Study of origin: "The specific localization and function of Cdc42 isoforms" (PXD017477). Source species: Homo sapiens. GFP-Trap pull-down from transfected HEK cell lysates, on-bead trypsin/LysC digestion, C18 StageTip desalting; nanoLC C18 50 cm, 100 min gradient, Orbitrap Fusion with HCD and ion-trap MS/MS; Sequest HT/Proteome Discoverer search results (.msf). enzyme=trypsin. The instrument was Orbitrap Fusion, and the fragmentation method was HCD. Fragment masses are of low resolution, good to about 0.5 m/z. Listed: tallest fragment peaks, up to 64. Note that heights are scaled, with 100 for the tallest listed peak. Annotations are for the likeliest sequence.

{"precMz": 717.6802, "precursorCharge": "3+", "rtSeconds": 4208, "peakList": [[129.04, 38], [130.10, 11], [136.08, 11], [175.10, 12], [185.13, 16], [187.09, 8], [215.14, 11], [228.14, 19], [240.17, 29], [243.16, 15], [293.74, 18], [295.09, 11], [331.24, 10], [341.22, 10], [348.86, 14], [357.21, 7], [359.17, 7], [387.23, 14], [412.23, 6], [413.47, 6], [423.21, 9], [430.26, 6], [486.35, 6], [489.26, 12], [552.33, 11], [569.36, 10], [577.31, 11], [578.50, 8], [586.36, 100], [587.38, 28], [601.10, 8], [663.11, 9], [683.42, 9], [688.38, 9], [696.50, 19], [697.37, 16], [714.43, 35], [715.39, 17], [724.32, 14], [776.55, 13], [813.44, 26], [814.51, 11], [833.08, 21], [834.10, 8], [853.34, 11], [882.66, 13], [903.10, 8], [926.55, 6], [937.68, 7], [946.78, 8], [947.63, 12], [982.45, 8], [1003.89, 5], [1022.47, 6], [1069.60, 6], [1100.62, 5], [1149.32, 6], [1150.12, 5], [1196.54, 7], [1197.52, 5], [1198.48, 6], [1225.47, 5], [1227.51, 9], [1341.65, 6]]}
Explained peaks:
b3-H2O: 240.17
y2: 295.09
a4: 359.17
b4: 387.23
y3: 423.21
b5: 486.35
y4: 552.33
y11(2+): 663.11
b7-H2O: 696.50
b7 or b13(2+): 714.43
y6: 724.32
y7: 853.34
b9-H2O: 937.68
y16(2+): 947.63
y8: 982.45
y17(2+): 1003.89
y10: 1196.54
y10 M+1: 1197.52
Best hit: GSLEVLN(deam)LKDVEEGDEKFE (prob. 0.80); alternatively GSLEVLNLKDVEEGDEKFE at M+1 (prob. 0.05)